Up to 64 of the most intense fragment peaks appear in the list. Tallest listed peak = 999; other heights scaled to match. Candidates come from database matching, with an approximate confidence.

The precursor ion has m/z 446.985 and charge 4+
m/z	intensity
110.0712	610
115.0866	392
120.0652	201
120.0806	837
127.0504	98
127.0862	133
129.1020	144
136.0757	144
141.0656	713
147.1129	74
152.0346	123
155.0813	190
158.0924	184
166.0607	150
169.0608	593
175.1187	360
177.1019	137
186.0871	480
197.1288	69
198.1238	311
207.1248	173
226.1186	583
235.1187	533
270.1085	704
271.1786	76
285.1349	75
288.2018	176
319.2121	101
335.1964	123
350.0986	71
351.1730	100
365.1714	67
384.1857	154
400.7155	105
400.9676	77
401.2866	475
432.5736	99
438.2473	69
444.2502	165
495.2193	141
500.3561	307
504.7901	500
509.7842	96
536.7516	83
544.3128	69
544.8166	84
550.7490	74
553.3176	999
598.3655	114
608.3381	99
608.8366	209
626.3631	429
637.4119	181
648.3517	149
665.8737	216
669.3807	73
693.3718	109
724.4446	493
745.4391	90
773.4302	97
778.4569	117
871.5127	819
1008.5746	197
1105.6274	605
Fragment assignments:
175.1187,y1
288.2018,y2
401.2866,y3
500.3561,y4
637.4119,y5
319.2121,y5^2
724.4446,y6
871.5127,y7
1008.5746,y8
504.7901,y8^2
1105.6274,y9
553.3176,y9^2
665.8737,y11^2
444.2502,y11^3
400.7155,y14^4
186.0871,b2
271.1786,y2-17
544.3128,y9-18^2
608.3381,y10-18^2
608.8366,y10-17^2
169.0608,b2-17
158.0924,a2
127.0862,int PG-28
155.0813,int PG
198.1238,int PQ-28
207.1248,int PH-28
226.1186,int PQ
235.1187,int PH
270.1085,int PGD
285.1349,int HF
495.2193,int PGDPQ
110.0712,Imm-H
120.0806,Imm-F
400.9676,y14^4 iso1
544.8166,y9-18^2 iso1
Interpretation: ANPGDPQPHFSHVILR
Conf.: 99%
Backbone bonds with an ion: 11 of 15; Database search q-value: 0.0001; Source protein: von Willebrand factor A domain-containing protein 7 (VWA7, Q9Y334); Location: 644-659; Neutral mass: 1783.911 Da

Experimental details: The analysed material came from Homo sapiens. Experimental condition: material: urine; method: Orbitrap Exploris 480, FAIMS 3 compensation voltages, 180 min gradient. Enzyme: trypsin. Fragmented by HCD.